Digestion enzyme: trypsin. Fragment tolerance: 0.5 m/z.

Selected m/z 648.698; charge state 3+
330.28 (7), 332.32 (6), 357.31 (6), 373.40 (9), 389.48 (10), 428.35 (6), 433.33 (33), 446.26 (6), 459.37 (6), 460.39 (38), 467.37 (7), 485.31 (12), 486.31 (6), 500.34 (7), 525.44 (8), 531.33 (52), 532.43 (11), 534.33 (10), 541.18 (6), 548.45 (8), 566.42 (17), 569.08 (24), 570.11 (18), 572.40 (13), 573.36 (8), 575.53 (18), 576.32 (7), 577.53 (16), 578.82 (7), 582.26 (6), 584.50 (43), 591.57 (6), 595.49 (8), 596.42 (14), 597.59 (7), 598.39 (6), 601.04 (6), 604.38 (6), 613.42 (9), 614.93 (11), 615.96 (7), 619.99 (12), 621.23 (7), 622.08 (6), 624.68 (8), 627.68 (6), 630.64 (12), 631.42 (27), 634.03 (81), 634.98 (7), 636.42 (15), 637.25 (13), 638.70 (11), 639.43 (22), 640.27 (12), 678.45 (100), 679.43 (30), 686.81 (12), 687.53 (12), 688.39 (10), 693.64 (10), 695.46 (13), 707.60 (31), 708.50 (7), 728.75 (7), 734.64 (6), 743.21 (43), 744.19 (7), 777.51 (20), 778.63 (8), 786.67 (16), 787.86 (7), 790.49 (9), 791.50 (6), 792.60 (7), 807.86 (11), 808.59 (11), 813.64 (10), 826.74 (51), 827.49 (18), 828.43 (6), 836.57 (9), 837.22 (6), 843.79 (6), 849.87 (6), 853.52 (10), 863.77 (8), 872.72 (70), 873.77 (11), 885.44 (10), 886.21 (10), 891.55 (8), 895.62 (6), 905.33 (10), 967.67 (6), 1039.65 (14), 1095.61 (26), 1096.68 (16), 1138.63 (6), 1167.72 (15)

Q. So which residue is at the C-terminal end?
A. Arginine, symbol R.

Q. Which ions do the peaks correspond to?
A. 373.40: y3 +VVR; 460.39: y4 +S; 531.33: y5 +A; 678.45: y6 +F; 777.51: y7 +V; 389.48: y7(2+); 566.42: y11(2+); 872.72: y16(2+); 330.28: b3 +SIE; 459.37: b4 +E; 572.40: b5 +I; 813.64: b7 +KL; 1039.65: b9 +PE; 1167.72: b11 +GA; 584.50: b11(2+); 634.03: b12(2+) +V; 707.60: b13(2+) +F; 743.21: b14(2+) +A; 786.67: b15(2+) +S; 575.53: b11-H2O(2+); 532.43: y5 isotope; 679.43: y6 isotope; 778.63: y7 isotope

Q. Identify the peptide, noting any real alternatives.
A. SIEEIKLPEGAVFASVVR
Reliability: near certain

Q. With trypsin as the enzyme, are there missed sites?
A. 1 in total, after K6.

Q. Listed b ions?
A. b3, b4, b5, b7, b9, b11, b12, b13, b14 and b15.

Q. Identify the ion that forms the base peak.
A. m/z 678.45 is y6: the last 6 residues (FASVVR), charge 1+.

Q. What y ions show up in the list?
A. y3, y4, y5, y6, y7, y11 and y16.